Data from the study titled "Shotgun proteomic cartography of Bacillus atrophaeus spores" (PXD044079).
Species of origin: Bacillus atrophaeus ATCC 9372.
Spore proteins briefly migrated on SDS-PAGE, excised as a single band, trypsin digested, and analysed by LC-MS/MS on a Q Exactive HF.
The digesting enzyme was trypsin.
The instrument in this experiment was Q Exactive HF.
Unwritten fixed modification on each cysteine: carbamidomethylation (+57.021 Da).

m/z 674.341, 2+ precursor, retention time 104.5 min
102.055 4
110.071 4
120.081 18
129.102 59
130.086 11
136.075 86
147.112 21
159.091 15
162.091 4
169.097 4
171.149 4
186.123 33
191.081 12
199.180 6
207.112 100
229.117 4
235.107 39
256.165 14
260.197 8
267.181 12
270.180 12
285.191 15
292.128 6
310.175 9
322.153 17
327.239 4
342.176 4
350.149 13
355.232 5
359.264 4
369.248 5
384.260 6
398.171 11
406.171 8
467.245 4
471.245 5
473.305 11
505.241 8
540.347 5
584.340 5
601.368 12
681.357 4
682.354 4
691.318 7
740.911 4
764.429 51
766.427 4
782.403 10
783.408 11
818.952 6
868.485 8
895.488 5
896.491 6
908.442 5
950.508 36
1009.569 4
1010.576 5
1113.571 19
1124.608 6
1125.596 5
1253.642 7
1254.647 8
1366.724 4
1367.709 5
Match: SFYWYQNVIK
Reliability: 99%
Alternatives: -
Calculated monoisotopic mass: 1346.6659 Da
Intensity explained: 66%
Bonds covered: 8 of 9
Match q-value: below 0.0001
Protein match: Aryl-phospho-beta-d-glucosidase (BATR1942_20385, A0ABM5M498)
Location: 463-472
Protein's organism: Bacillus atrophaeus
Measured neutral mass: 1346.667 Da
Residues the ladder does not order: S1-F2
Interpreted peaks:
- y1, 147.112
- y2, 260.197
- y3, 359.264
- y4, 473.305
- y5, 601.368
- y6, 764.429
- y7, 950.508
- y8, 1113.571
- b2, 235.107
- b3, 398.171
- y1-H2O, 129.102
- y1-NH3, 130.086
- y5-NH3, 584.340
- y7-NH3^2, 467.245
- a2, 207.112
- int. YQ, 292.128
- int. YW-CO, 322.153
- int. QNV, 342.176
- int. YW, 350.149
- int. YQN, 406.171
- int. YQNV, 505.241
- imm(F), 120.081
- imm(Y), 136.075
- imm(W), 159.091
Probable second peptide in the scan: GKVVGVLIEDLLTNKEYK (3+, m/z 673.39): b2 186.123, b3 285.191, y2 310.175, b4 384.260, b6 540.347, y5 681.357, y6 782.403, y7 895.488